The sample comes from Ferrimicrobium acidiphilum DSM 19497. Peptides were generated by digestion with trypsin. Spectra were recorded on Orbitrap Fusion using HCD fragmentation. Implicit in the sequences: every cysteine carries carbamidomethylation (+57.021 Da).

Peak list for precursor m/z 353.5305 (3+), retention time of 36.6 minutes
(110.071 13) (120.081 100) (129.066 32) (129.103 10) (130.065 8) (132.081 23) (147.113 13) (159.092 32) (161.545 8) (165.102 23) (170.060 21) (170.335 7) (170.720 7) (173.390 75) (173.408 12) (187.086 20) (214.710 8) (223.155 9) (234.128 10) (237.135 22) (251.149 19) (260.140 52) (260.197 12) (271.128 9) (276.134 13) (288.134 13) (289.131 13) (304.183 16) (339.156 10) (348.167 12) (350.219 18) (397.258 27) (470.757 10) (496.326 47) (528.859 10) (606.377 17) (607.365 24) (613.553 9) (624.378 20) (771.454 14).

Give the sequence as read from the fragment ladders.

Given a precursor m/z of 353.5305 and a charge of 3+, the neutral mass equals 1057.570 Da.

In the y series, reading runs from the C-terminus and begins at water plus a proton (19.018):
y1 147.113: +128.095 = K
y2 260.197: +113.084 = L/I
y3 397.258: +137.061 = H
y4 496.326: +99.068 = V
y5 624.378: +128.052 = Q
y6 771.454: +147.076 = F
Subtracting the last y ion from MH+: 287.12 = a gap that fits M + R, or T + W (order open)

That gives [gap 287.12]FQVHLK; these steps do not settle the rest. L stands for leucine or isoleucine, which have the same mass.

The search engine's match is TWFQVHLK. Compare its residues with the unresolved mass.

287.12 = TW (calculated 287.127)
The whole peptide comes to 1057.571 Da, against 1057.570 measured.

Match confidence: almost certain
Assigned peaks: 120.081 = imm F, 260.140 = a_2, 496.326 = y_4, 159.092 = imm W, 397.258 = y_3, 607.365 = y_5-NH3, 237.135 = int(VH), 624.378 = y_5, 251.149 = int(HL), 350.219 = int(VHL), 304.183 = y_5-NH3++, 771.454 = y_6, 276.134 = int(FQ), 147.113 = y_1, 288.134 = b_2, 110.071 = imm H, 260.197 = y_2, 470.757 = y_7-NH3++, 129.103 = y_1-H2O, 223.155 = int(HL-CO)